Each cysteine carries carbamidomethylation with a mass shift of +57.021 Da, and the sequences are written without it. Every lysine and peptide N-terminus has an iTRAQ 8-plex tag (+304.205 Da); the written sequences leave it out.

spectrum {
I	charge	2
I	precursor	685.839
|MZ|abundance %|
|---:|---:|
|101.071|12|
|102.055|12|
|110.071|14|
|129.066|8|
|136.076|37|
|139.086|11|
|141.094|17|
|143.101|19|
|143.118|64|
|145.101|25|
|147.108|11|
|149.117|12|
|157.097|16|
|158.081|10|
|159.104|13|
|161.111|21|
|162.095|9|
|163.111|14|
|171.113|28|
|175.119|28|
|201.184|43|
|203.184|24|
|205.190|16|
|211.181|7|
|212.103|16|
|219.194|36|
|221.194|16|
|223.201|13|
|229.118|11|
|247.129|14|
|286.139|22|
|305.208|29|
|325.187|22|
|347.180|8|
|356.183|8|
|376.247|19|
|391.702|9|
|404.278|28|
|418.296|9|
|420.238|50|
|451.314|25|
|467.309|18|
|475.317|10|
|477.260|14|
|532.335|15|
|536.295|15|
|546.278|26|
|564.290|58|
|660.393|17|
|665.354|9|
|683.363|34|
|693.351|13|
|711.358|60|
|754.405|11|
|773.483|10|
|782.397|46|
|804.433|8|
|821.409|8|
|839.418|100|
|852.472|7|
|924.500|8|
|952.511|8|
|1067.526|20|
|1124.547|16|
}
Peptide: DGSFAGLDGLD (99%)
Mods: only the fixed ones
Elemental formula: C52[13C]7H91N14[15N]O22
Bond coverage: 9 of 10
Ions assigned: {"229.118": "y2-18", "247.129": "y2", "286.139": "y3-18", "420.238": "b1", "477.260": "b2", "536.295": "a3", "546.278": "b3-18", "564.290": "b3", "683.363": "a4", "693.351": "b4-18", "711.358": "b4", "754.405": "a5", "782.397": "b5", "821.409": "b6-18", "839.418": "b6", "924.500": "a7", "952.511": "b7", "1067.526": "b8", "1124.547": "b9"}

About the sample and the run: Species: Phaeodactylum tricornutum. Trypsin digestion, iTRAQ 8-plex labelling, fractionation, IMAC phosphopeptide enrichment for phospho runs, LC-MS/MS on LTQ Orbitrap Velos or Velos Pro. Recorded for this sample: material: cells. Proteins were proteolysed with trypsin. Spectra from LTQ Orbitrap Velos.